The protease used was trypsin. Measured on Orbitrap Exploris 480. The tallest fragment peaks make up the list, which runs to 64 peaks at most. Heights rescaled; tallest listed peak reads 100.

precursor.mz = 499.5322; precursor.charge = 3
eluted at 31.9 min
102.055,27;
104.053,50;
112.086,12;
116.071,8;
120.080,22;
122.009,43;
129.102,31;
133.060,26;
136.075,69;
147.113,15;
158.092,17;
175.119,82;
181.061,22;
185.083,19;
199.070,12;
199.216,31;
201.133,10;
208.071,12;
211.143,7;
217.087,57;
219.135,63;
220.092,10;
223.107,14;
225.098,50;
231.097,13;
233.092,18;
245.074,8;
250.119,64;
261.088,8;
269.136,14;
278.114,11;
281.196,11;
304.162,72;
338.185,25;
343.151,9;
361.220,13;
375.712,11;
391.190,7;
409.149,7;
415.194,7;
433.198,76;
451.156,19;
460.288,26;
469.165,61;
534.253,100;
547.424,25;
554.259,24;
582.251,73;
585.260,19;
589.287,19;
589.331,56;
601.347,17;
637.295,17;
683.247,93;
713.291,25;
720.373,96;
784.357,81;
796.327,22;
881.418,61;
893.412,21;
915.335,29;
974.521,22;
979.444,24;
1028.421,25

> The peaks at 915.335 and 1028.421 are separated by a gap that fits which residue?
A residue mass of 113.084, that of leucine or isoleucine (L/I), matches the observed gap of 113.086.

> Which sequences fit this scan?
DESHLMTC[+45.9877]TEER
P(correct): 99%

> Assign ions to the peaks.
102.055  imm. E
104.053  imm. M
112.086  imm. R-NH3
158.092  y1-NH3
175.119  y1
245.074  b2
304.162  y2
415.194  y3-H2O
433.198  y3
451.156  b4-H2O
469.165  b4
534.253  y4
554.259  a5
582.251  b5
683.247  y5
713.291  b6
796.327  b7-H2O
915.335  y7
1028.421  y8